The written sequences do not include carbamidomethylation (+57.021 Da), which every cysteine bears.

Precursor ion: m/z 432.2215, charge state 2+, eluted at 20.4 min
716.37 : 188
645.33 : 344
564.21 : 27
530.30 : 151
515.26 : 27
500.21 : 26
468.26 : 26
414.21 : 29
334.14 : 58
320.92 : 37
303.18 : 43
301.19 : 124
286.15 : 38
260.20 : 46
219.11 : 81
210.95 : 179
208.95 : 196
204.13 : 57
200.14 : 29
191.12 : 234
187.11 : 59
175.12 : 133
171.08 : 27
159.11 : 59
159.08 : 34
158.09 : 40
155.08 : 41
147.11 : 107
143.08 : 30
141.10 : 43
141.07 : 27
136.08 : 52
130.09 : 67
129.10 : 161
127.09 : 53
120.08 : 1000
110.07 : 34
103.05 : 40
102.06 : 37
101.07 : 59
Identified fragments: 175.12 is y1+ +R | 303.18 is y2+ +Q | 530.30 is y4+ +VQ | 645.33 is y5+ +D | 716.37 is y6+ +A | 219.11 is b2+ +FA | 334.14 is b3+ +D | 158.09 is y1-NH3+ | 286.15 is y2-NH3+ | 414.21 is y3-NH3+ | 191.12 is a2+ | 101.07 is imm Q | 120.08 is imm F
Top candidate: FADVQQR
P(correct): 98%
Molecular formula: C37H58N12O12; Calculated mass: 862.4297 Da; Bonds covered: 5 of 6; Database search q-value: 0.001; Protein: Uncharacterized protein (D9Q98_002929, A0A9D4Z075); Observed mass: 862.428 Da; Stretches of unproven order: V4-Q5

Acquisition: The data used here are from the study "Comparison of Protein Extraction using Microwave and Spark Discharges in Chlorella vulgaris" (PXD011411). The sample was sourced from Chlorella vulgaris. Experimental condition: material: whole cells; treatment: spark discharge; extract: pellet; time: directly processed. Proteolysis was carried out with trypsin. Tandem mass spectra were obtained on Q Exactive by means of HCD fragmentation.